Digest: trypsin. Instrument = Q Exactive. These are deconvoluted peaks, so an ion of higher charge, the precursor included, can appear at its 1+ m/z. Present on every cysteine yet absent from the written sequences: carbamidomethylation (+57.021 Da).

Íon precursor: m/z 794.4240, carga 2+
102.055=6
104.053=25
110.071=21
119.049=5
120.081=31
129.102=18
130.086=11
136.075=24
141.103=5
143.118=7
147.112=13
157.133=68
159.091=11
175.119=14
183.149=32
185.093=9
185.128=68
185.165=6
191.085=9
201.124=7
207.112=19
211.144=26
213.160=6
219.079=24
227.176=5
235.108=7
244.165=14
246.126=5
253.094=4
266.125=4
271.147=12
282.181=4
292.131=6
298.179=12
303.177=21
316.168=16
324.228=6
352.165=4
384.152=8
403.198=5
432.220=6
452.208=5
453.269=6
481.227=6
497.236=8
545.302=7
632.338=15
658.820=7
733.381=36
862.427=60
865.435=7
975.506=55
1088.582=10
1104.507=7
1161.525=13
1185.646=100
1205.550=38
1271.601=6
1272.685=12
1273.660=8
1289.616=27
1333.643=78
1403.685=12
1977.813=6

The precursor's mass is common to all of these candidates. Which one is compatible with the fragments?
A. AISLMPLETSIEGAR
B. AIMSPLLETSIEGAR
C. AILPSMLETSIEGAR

Which one? B, AIMSPLLETSIEGAR. Matched b and y ions stand at 9 for A, 14 for B and 9 for C.

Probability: 99%
Annotated peaks: 175.119 [y1]; 303.177 [y3]; 432.220 [y4]; 545.302 [y5]; 632.338 [y6]; 733.381 [y7]; 862.427 [y8]; 975.506 [y9]; 1088.582 [y10]; 1185.646 [y11]; 1272.685 [y12]; 185.128 [b2]; 316.168 [b3]; 403.198 [b4]; 157.133 [a2]; 183.149 [internal PL-CO]; 185.093 [internal SP]; 191.085 [internal MS-CO]; 201.124 [internal SI]; 211.144 [internal PL]; 219.079 [internal MS]; 227.176 [internal LL]; 324.228 [internal PLL]; 453.269 [internal PLLE]; 102.055 [E immonium]; 104.053 [M immonium]